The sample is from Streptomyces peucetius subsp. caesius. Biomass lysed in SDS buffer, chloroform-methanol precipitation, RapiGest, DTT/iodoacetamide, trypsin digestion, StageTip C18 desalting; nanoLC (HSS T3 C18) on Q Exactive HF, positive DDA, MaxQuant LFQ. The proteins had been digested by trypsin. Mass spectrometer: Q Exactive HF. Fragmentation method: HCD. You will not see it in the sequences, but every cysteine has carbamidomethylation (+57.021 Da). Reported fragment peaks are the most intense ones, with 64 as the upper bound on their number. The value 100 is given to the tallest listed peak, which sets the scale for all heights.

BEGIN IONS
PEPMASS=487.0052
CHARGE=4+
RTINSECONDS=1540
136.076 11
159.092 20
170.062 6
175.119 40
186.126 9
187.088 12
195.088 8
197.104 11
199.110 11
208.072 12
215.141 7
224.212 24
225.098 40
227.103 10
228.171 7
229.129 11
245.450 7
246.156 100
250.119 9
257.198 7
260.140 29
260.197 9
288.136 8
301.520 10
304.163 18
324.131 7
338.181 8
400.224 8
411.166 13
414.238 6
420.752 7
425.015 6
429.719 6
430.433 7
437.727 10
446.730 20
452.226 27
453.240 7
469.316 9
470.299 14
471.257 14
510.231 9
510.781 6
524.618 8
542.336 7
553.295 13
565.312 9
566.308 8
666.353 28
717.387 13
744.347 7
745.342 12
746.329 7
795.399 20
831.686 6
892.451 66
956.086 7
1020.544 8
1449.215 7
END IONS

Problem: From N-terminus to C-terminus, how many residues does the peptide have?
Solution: It contains 16 residues.

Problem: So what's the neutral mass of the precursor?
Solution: That works out to 1943.992 Da: (m/z − 1.00728) × 4.

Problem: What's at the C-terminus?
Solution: Arginine (R)

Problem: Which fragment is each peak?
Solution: 175.12: y1 | 338.18: y2 | 452.23: y3 | 565.31: y4 | 666.35: y5 | 795.40: y6 | 892.45: y7 | 446.73: y7 2+ | 1020.54: y8 | 510.78: y8 2+ | 717.39: y12 2+ | 553.30: y14 3+ | 288.14: b2 | 437.73: y7-H2O 2+ | 566.31: y9-NH3 2+ | 260.14: a2 | 195.09: internal HG | 197.10: internal SH-CO | 199.11: internal PE-CO | 215.14: internal TI | 225.10: internal SH | 227.10: internal PE | 228.17: internal VK | 257.20: internal KK | 324.13: internal HGE | 136.08: immonium Y | 159.09: immonium W

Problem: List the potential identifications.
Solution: TWSHGEVKKPETINYR, 99%

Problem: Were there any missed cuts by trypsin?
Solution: 1 found, after K8.

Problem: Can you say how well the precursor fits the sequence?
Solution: The calculated m/z is 487.0036, so the error is +3.3 ppm.

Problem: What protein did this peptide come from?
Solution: DNA-directed RNA polymerase subunit beta' (rpoC, A0ABY6I9X6), residues 22 to 37.